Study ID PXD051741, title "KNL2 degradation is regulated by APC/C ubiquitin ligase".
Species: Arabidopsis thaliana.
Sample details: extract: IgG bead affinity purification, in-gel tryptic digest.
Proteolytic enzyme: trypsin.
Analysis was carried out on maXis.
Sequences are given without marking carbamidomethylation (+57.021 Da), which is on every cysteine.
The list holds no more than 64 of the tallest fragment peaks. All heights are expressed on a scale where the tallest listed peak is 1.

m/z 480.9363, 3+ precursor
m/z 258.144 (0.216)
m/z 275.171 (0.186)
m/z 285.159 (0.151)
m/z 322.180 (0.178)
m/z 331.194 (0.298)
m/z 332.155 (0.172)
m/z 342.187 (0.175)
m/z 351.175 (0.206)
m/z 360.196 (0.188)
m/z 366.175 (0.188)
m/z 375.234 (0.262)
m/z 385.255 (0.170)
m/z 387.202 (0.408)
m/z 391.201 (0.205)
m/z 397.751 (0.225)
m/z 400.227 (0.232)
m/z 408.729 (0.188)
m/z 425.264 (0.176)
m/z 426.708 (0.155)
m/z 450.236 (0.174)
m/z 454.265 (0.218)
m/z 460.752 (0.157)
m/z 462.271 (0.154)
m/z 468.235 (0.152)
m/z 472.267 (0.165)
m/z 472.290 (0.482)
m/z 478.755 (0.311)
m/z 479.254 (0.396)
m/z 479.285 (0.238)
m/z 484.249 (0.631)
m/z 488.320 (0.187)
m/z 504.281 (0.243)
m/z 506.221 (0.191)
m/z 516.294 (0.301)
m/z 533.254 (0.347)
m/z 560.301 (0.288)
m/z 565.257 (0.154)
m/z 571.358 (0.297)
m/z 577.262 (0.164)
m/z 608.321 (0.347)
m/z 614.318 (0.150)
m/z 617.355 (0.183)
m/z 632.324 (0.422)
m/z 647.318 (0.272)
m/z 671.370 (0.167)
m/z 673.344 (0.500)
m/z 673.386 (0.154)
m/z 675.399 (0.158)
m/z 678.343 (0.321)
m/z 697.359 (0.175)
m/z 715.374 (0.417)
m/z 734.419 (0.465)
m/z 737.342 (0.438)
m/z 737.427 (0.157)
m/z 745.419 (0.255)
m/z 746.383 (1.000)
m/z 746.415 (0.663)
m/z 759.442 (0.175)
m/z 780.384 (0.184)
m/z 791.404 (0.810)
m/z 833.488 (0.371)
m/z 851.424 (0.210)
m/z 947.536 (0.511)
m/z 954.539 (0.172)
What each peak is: 385.26 [y(3) +PLR]; 472.29 [y(4) +S]; 571.36 [y(5) +V]; 734.42 [y(6) +Y]; 833.49 [y(7) +V]; 947.54 [y(8) +N]; 671.37 [y(12)²⁺]; 258.14 [b(3) +VSA]; 608.32 [b(6) +VHN]; 408.73 [y(7)-NH3²⁺]
Shortlist:
* VSAVHNVYVSPLR (confidence 99%)
Modifications: none
Chemical formula: C65H105N19O18
Monoisotopic mass: 1439.7885 Da
Precursor mass error: -1.0 ppm
Share of listed intensity explained: 18%
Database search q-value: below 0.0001
Measured neutral mass: 1439.787 Da
Residues whose order the peaks leave open: S2-A3, V4-H5, P11-R13